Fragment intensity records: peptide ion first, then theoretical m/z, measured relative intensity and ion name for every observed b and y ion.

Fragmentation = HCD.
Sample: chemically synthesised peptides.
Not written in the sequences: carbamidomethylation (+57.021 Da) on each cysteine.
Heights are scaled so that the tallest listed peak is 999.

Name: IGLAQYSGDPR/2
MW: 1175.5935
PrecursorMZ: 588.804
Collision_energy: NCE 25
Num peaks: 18
171.1128 30 b2+
175.1190 10 y1+
272.1717 999 y2+
284.1969 90 b3+
355.2340 50 b4+
411.6907 10 y7++
444.2201 20 y4+
447.2092 10 y8++
483.2926 50 b5+
503.7513 20 y9++
531.2521 80 y5+
532.2620 20 y10++
646.3559 30 b6+
694.3155 110 y6+
822.3741 80 y7+
893.4112 70 y8+
905.4363 170 b9+
1063.5167 20 y10+

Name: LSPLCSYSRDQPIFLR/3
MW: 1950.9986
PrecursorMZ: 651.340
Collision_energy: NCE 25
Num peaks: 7
201.1234 250 b2+
647.8488 42 y10++
691.3647 166 y11++
771.3801 582 y12++
827.9221 166 y13++
876.4485 999 y14++
919.9645 125 y15++

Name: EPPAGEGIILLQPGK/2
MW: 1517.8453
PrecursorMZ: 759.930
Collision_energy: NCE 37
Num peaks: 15
147.1128 110 y1+
204.1343 240 y2+
227.1026 50 b2+
301.1870 999 y3+
324.1554 10 b3+
429.2456 40 y4+
452.2140 30 b5+
542.3297 60 y5+
655.4138 90 y6+
695.4086 30 y14++
768.4978 80 y7+
938.6033 50 y9+
1124.6674 40 y11+
1195.7045 40 y12+
1292.7573 60 y13+